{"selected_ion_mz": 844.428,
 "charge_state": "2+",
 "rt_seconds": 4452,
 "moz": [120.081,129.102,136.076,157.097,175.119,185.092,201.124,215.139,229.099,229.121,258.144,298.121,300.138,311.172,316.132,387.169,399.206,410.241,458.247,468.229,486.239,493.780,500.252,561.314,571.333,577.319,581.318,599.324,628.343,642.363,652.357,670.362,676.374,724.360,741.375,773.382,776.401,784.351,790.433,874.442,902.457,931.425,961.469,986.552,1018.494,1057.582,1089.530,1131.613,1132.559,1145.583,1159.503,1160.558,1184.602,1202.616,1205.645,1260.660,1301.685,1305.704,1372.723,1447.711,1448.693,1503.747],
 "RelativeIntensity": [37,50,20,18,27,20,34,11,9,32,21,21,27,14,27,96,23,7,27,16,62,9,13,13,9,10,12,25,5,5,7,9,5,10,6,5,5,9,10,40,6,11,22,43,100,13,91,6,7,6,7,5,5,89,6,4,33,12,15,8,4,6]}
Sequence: SPMAVLAGSPSESWLR [firm]
Mods: none
Monoisotopic mass: 1686.8399 Da
Cleavages seen: 10 of 15
Species: Mus musculus
Measured neutral mass: 1686.841 Da
Fragment matches:
a2 157.097
y1 175.119
b2 185.092
PM internal 229.099
b3-18 298.121
PMA internal 300.138
b3 316.132
b4 387.169
PMAV internal 399.206
a5 458.247
b5-18 468.229
b5 486.239
y4 561.314
b6 599.324
a7 642.363
b7 670.362
y7 874.442
y8 961.469
y9 1018.494
y10 1089.530
y11-18 1184.602
y11 1202.616
y12 1301.685
y13 1372.723
Likely co-fragmented peptide: VETGVLKPGM[Oxidation]VVTFAPVNVTTEVK [z=3] - y5 577.319, y7 790.433, y9 986.552, y10 1057.582, y12 1305.704

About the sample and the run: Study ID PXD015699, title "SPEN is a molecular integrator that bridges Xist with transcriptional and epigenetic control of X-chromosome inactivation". Sample species: Mus musculus. The sample: material: nuclear extract; extract: GFP-trap immunoprecipitate. The peptides result from digestion with trypsin. Spectra from Q Exactive HF-X, fragmentation method HCD.